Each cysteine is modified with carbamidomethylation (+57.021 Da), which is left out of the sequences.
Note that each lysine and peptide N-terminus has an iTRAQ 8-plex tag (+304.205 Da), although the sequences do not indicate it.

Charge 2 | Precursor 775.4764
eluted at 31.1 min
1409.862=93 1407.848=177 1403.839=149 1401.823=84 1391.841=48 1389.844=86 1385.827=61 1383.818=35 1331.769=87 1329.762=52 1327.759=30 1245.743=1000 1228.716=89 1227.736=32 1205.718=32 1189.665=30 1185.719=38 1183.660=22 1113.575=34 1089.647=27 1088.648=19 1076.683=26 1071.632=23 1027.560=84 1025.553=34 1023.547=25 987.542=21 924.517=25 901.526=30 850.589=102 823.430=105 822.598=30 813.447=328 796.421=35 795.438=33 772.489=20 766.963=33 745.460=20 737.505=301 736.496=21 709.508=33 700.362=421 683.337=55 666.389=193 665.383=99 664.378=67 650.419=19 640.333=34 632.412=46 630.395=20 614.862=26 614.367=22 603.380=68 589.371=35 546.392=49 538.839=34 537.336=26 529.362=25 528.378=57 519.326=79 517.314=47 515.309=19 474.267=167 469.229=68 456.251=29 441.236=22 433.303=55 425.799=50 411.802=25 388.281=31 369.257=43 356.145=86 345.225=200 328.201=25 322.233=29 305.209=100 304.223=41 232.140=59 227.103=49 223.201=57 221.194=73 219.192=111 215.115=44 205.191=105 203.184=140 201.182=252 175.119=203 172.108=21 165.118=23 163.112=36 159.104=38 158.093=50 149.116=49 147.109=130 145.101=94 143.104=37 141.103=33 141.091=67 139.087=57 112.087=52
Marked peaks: y6 at 700.362, y7 at 813.447, y1 at 175.119, y3 at 345.225, y4 at 474.267, b2 at 850.589, int PEE at 356.145, int LPEE at 469.229, y2 at 232.140, y6-NH3 at 683.337, immonium R-NH3 at 112.087, y1-NH3 at 158.093, y2-NH3 at 215.115, y7-NH3 at 796.421, parent-NH3^2 at 766.963, y7-H2O at 795.438, a2 at 822.598, b4 at 1076.683, y3-NH3 at 328.201
Peptide: KLPEELGR
ID confidence: firm
Modifications: only the fixed ones | Formula: C55[13C]14H120N18[15N]2O19 | Theoretical neutral mass: 1548.9449 Da | Precursor mass error: -4.3 ppm | Bond coverage: 6 of 7 | Protein match: Spectrin beta chain (SPTBN1, A0A8C2XT25) | Organism: Capra hircus | Observed mass: 1548.938 Da

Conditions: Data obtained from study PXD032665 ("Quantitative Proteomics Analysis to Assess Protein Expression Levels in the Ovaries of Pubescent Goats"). The sample material stems from Capra hircus. Sample details: strain: Anhui white goat; material: ovary; itraq mix: prepubertal and pubertal ovaries. Proteins were subjected to digestion with trypsin. Instrument = Q Exactive HF.